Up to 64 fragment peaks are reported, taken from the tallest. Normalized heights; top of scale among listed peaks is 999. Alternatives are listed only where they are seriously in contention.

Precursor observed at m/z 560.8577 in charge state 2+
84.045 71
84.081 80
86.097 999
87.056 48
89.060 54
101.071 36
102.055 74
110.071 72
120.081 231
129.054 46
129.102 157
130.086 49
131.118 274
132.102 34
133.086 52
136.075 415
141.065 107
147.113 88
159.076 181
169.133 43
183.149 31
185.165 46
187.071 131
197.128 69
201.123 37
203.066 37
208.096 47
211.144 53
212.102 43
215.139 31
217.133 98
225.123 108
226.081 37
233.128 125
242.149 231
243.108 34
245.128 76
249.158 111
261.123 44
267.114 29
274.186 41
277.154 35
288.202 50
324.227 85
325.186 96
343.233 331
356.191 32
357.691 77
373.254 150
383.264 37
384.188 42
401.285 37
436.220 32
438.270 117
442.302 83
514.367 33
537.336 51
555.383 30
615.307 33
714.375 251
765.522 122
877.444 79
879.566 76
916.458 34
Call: LQNPLLVPVK
Probability: 99%
Alternative assignments: none in contention
Modifications: none | Intensity explained: 45% | From protein: Ribosome biogenesis protein BOP1 (BOP1, Q14137) | Protein positions: 699-708 | Observed mass: 1119.701 Da | Residues the ladder does not order: L1-Q2, P4-L5, P8-V9
What each peak is:
84.045 71 imm Q-NH3
84.081 80 imm K-NH3
86.097 999 imm L/I
87.056 48 imm N
89.060 54 ?
101.071 36 imm Q
102.055 74 ?
110.071 72 ?
120.081 231 ?
129.054 46 ?
129.102 157 y1-H2O
130.086 49 y1-NH3
131.118 274 ?
132.102 34 ?
133.086 52 ?
136.075 415 ?
141.065 107 ?
147.113 88 y1
159.076 181 ?
169.133 43 ?
183.149 31 ?
185.165 46 ?
187.071 131 ?
197.128 69 ?
201.123 37 ?
203.066 37 ?
208.096 47 ?
211.144 53 ?
212.102 43 ?
215.139 31 ?
217.133 98 ?
225.123 108 b2-NH3
226.081 37 ?
233.128 125 ?
242.149 231 b2
243.108 34 ?
245.128 76 ?
249.158 111 ?
261.123 44 ?
267.114 29 ?
274.186 41 ?
277.154 35 ?
288.202 50 ?
324.227 85 int. PLL
325.186 96 int. NPL
343.233 331 y3
356.191 32 b3
357.691 77 ?
373.254 150 ?
383.264 37 y7(2+)
384.188 42 ?
401.285 37 ?
436.220 32 b4-NH3
438.270 117 int. NPLL
442.302 83 y4
514.367 33 ?
537.336 51 ?
555.383 30 y5
615.307 33 ?
714.375 251 ?
765.522 122 y7
877.444 79 ?
879.566 76 y8
916.458 34 ?

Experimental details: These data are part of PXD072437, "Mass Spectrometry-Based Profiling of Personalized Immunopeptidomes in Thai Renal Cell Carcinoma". The sample was sourced from Homo sapiens. Sample details: material: kidney tumour tissue; clinical group: renal cell carcinoma; extract: HLA class I immunopeptides (W6/32 immunoprecipitation); fraction: 4. No protease was added before measurement. Mass spectrometer: Q Exactive HF.